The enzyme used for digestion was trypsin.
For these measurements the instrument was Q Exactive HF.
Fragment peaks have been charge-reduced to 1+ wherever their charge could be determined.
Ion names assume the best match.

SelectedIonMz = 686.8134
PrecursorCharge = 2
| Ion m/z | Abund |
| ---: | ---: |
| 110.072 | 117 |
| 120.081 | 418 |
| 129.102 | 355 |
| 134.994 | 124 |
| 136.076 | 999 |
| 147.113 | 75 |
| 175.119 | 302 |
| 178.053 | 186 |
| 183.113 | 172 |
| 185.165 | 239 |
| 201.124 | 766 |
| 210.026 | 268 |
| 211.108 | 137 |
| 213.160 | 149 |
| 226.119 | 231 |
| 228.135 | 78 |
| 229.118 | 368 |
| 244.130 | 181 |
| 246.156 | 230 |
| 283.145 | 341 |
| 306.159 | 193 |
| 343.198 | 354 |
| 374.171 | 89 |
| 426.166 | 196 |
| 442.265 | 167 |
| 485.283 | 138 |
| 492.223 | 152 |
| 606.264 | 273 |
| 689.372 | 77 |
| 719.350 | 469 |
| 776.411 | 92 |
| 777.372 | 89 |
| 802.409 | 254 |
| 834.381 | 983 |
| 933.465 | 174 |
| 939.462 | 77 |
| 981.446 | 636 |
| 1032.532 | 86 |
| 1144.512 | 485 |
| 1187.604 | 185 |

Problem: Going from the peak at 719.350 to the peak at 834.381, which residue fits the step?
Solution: Difference 115.031, in line with aspartate (D) (residue mass 115.027).

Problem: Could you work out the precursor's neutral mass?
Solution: Applying (m/z − 1.00728) × 2 yields 1371.612 Da.

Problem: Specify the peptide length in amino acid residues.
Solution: Peptide length = 11 residues.

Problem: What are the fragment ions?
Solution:
  120.081 imm(F)
  136.076 imm(Y)
  175.119 y1
  201.124 a2
  211.108 b2-H2O
  228.135 int LN
  229.118 b2
  306.159 y2
  374.171 b3-H2O
  426.166 int YFD
  492.223 y4
  606.264 y5
  719.350 y6
  834.381 y7
  981.446 y8
  1144.512 y9

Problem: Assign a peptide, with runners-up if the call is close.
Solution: EVYFDLNGEMR, probability 0.99

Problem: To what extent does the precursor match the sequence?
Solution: The calculated m/z is 686.8137, so the error is -0.5 ppm.